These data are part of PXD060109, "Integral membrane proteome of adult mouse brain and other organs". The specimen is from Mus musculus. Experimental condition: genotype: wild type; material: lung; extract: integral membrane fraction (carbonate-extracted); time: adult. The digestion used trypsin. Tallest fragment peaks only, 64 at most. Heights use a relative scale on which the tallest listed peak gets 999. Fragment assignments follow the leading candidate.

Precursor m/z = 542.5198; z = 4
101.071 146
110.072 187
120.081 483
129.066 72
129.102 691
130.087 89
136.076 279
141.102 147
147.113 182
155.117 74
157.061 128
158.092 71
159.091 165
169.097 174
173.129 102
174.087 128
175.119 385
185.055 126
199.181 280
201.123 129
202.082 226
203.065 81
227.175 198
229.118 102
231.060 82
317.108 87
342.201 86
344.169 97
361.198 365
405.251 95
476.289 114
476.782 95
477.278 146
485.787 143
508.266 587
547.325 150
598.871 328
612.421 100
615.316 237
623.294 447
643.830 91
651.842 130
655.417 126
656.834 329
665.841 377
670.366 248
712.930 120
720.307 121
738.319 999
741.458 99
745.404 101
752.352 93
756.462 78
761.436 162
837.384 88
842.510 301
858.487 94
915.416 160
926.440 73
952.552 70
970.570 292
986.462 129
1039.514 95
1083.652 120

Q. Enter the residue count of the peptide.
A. 18 residues long.

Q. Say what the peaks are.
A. 101.071 -> imm Q | 120.081 -> imm F | 136.076 -> imm Y | 158.092 -> y1-NH3 | 159.091 -> imm W | 173.129 -> int. TV-CO | 175.119 -> y1 | 201.123 -> int. TV | 203.065 -> int. DD-CO | 231.060 -> int. DD | 344.169 -> y2-NH3 | 361.198 -> y2 | 405.251 -> b3 | 476.289 -> b4 | 508.266 -> y3 | 547.325 -> b5 | 615.316 -> b11++ | 623.294 -> y4 | 656.834 -> b12-H2O++ | 665.841 -> b12++ | 720.307 -> y5-H2O | 738.319 -> y5 | 837.384 -> y6

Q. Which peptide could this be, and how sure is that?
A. KYIAAQGPRDETVDDFWR
Confidence: secure, 99%

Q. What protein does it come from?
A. Receptor-type tyrosine-protein phosphatase C (Ptprc, P06800), residues 710 to 727.

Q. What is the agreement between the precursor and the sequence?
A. That is an error of +0.3 ppm, since the calculated m/z is 542.5196.